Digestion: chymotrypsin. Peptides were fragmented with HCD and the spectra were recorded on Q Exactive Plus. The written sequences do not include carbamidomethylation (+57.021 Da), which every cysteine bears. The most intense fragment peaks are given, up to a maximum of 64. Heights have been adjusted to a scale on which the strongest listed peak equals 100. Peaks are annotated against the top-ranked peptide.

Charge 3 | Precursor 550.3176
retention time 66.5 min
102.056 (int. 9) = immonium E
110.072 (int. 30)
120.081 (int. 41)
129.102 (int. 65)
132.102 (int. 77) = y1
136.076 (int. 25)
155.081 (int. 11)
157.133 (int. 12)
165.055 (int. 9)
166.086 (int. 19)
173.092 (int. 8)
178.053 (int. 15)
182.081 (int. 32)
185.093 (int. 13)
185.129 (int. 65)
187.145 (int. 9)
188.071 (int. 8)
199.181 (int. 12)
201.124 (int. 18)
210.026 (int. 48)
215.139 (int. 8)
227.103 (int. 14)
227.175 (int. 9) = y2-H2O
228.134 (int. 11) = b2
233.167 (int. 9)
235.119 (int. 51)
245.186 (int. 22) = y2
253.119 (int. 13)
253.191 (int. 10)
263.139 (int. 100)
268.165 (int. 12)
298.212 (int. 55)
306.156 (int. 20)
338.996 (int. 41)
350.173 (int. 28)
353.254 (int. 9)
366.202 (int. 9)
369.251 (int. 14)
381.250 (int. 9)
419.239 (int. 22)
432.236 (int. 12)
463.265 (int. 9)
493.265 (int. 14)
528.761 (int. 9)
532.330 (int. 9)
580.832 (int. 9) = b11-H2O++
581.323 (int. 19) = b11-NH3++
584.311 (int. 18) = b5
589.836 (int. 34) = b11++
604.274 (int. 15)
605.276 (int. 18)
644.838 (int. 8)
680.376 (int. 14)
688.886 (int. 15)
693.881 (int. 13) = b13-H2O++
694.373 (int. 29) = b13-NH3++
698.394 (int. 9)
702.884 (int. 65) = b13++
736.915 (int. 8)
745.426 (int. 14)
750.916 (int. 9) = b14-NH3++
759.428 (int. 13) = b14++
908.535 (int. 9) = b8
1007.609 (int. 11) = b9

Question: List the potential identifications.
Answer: LNAREPKVVNGPEIL
Match probability: 0.99

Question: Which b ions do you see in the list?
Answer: b2, b5, b8, b9, b11, b13 and b14.

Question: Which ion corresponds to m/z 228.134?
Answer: m/z 228.134 corresponds to b2, i.e. the first 2 residues (LN), charge 1+.